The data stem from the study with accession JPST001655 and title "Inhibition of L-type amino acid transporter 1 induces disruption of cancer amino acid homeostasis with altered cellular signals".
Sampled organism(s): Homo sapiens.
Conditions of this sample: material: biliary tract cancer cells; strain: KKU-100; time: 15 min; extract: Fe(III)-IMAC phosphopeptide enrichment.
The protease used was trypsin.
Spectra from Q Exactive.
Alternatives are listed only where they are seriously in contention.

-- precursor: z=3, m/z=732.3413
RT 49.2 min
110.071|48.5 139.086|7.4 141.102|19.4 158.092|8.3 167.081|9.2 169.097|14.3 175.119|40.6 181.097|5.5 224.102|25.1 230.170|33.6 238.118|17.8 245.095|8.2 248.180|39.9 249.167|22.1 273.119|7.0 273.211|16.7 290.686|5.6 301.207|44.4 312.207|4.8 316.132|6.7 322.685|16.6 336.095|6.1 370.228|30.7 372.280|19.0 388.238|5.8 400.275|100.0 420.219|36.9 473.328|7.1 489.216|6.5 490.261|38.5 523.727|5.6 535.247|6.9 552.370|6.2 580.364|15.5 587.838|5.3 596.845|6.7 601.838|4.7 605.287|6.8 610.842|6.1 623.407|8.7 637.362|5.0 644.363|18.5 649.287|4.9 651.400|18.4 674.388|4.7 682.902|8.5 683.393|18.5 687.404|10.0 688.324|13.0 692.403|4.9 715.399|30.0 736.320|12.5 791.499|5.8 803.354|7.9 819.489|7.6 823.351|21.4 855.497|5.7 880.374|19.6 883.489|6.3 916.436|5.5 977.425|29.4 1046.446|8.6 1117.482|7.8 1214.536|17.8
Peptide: [TMT6plex]-AVPM[Oxidation]APAPAS[Phospho]PGSSNDSSAR
Reliability: 99%
Elemental formula: C84[13C]4H145N25[15N]O35PS
Theoretical neutral mass: 2193.9929 Da
Cleavages seen: 13 of 19
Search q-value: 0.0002
From protein: Microtubule-associated protein 1S (MAP1S, Q66K74)
Location: 750-769
Taxon: Homo sapiens
Fragment assignments: 175.119 (y1) | 420.219 (y4) | 535.247 (y5) | 649.287 (y6) | 736.320 (y7) | 823.351 (y8) | 880.374 (y9) | 977.425 (y10) | 489.216 (y10(2+)) | 301.207 (b1) | 400.275 (b2) | 644.363 (b4) | 715.399 (b5) | 883.489 (b7) | 158.092 (y1-NH3) | 1046.446 (y11-H3PO4) | 523.727 (y11-H3PO4(2+)) | 1117.482 (y12-H3PO4) | 1214.536 (y13-H3PO4) | 580.364 (b4-CH4SO) | 651.400 (b5-CH4SO) | 819.489 (b7-CH4SO) | 273.211 (a1) | 372.280 (a2) | 687.404 (a5) | 855.497 (a7) | 141.102 (internal-AP-CO) | 169.097 (internal-AP) | 245.095 (internal-PM[Oxidation]) | 316.132 (internal-PM[Oxidation]A) | 336.095 (internal-PAS[Phospho]) | 230.170 (whole tag)